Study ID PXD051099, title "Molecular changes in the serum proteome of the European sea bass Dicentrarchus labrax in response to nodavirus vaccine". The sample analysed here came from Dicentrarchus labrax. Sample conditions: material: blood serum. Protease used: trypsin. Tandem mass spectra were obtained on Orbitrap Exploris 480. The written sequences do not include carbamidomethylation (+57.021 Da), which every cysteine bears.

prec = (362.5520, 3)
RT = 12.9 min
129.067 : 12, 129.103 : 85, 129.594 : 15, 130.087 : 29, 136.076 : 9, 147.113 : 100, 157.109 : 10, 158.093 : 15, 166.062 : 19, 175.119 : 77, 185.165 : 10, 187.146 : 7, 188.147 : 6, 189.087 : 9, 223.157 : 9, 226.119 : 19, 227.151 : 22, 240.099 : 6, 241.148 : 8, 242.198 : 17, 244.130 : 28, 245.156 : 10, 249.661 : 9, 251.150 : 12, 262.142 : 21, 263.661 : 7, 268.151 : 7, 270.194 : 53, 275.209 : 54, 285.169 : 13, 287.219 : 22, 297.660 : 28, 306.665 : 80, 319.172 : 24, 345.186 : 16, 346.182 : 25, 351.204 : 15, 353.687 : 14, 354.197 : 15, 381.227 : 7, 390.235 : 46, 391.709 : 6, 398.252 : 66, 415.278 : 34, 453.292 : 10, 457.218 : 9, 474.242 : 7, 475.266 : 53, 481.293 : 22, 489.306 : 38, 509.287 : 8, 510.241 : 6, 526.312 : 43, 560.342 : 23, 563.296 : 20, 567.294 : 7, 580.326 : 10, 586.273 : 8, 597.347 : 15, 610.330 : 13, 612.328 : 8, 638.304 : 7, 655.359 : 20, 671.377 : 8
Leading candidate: RIQQAVDKK
P(correct): 99%
PTMs: none
Formula: C46H84N16O14
Mass error: -1.0 ppm
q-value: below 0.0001
Order not fixed by the main ion series: R1-I2
Peak assignments:
147.11 → y1
129.10 → y1-H2O
398.25 → b3
275.21 → y2
270.19 → b2
390.24 → y3
526.31 → b4
489.31 → y4
130.09 → y1-NH3
560.34 → y5
242.20 → a2
597.35 → b5
129.59 → y2-NH3++
580.33 → b5-NH3
245.16 → y4++
671.38 → y6-NH3
509.29 → b4-NH3
381.23 → b3-NH3
263.66 → b4++